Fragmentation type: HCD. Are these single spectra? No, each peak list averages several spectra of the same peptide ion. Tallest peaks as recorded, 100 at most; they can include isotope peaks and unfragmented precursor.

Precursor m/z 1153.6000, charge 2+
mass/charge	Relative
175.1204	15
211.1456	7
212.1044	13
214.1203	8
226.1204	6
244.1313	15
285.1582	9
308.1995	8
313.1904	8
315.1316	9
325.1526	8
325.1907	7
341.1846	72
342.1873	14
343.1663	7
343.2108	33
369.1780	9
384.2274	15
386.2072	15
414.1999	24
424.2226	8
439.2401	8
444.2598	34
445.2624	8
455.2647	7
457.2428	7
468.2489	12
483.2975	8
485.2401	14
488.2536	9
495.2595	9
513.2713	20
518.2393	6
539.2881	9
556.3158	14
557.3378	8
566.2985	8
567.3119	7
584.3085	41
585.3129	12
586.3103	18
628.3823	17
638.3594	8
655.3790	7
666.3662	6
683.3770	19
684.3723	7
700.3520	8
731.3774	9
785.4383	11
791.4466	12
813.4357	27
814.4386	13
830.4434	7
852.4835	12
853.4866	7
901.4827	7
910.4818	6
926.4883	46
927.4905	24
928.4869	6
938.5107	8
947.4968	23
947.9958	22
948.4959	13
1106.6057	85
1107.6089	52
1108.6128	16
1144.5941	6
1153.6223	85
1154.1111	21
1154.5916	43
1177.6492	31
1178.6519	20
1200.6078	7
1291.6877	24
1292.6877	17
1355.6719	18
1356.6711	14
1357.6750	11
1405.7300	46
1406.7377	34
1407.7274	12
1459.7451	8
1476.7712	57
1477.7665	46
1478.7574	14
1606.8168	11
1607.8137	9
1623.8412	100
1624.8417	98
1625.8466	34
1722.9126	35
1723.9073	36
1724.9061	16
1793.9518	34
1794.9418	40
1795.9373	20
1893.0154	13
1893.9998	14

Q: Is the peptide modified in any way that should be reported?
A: Modifications to report: none.

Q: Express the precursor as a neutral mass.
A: 2305.185 Da, which is the difference m/z − 1.00728 multiplied by 2.

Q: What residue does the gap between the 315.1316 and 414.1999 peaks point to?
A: Measured gap 99.0683 versus residue mass 99.0684: a match to valine (V).

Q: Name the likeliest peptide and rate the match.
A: AEGGVVAVFANNAPAFYAITPAR [99%]

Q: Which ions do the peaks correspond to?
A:
175.1204 y1
214.1203 int. GGV
313.1904 int. GGVV
315.1316 b4
343.1663 int. EGGV
343.2108 y3
386.2072 a5
414.1999 b5
444.2598 y4
445.2624 y4 isotope
495.2595 b6-H2O
513.2713 b6
556.3158 a7
566.2985 b7-H2O
584.3085 b7
585.3129 b7 isotope
628.3823 y6
655.3790 a8
683.3770 b8
684.3723 b8 isotope
791.4466 y7
830.4434 b9
901.4827 b10
938.5107 y8
1106.6057 y10
1107.6089 y10 isotope
1108.6128 y10 2nd isotope
1144.5941 prec-H2O^2+
1153.6223 prec^2+
1154.1111 prec^2+ isotope
1177.6492 y11
1178.6519 y11 isotope
1200.6078 b13
1291.6877 y12
1292.6877 y12 isotope
1405.7300 y13
1406.7377 y13 isotope
1407.7274 y13 2nd isotope
1459.7451 y14-NH3
1476.7712 y14
1477.7665 y14 isotope
1478.7574 y14 2nd isotope
1606.8168 y15-NH3
1607.8137 y15-NH3 isotope
1623.8412 y15
1624.8417 y15 isotope
1625.8466 y15 2nd isotope
1722.9126 y16
1723.9073 y16 isotope
1724.9061 y16 2nd isotope
1793.9518 y17
1794.9418 y17 isotope
1795.9373 y17 2nd isotope
1893.0154 y18
1893.9998 y18 isotope

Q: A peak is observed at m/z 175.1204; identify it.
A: m/z 175.1204 = y1; the last residue (R), charge 1+.

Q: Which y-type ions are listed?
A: y1, y3, y4, y6, y7, y8, y10, y11, y12, y13, y14, y15, y16, y17 and y18.

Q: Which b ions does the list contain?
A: b4, b5, b6, b7, b8, b9, b10 and b13.